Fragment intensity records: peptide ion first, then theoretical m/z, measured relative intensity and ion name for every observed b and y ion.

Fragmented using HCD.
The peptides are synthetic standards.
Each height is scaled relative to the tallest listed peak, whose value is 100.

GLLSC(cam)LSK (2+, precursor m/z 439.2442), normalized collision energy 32
* mz 147.113 | abundance 11 | id y1
* mz 171.113 | abundance 34 | id b2
* mz 234.145 | abundance 29 | id y2
* mz 284.197 | abundance 4 | id b3
* mz 347.229 | abundance 17 | id y3
* mz 354.191 | abundance 7 | id y6²⁺
* mz 371.229 | abundance 2 | id b4
* mz 507.260 | abundance 29 | id y4
* mz 594.292 | abundance 100 | id y5
* mz 707.376 | abundance 84 | id y6
* mz 820.460 | abundance 1 | id y7

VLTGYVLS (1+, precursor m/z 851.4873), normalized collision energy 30
* mz 213.160 | abundance 34 | id b2
* mz 219.134 | abundance 9 | id y2
* mz 314.207 | abundance 12 | id b3
* mz 318.202 | abundance 3 | id y3
* mz 371.229 | abundance 19 | id b4
* mz 534.292 | abundance 100 | id b5
* mz 633.361 | abundance 38 | id b6
* mz 639.335 | abundance 3 | id y6
* mz 746.445 | abundance 4 | id b7

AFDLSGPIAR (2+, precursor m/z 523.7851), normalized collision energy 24
* mz 175.119 | abundance 2 | id y1
* mz 219.113 | abundance 30 | id b2
* mz 246.156 | abundance 4 | id y2
* mz 334.140 | abundance 73 | id b3
* mz 357.219 | abundance 2 | id y7²⁺
* mz 414.732 | abundance 1 | id y8²⁺
* mz 447.224 | abundance 10 | id b4
* mz 456.293 | abundance 16 | id y4
* mz 488.267 | abundance 6 | id y9²⁺
* mz 513.314 | abundance 60 | id y5
* mz 534.256 | abundance 11 | id b5
* mz 591.277 | abundance 3 | id b6
* mz 600.346 | abundance 100 | id y6
* mz 713.430 | abundance 30 | id y7
* mz 828.457 | abundance 81 | id y8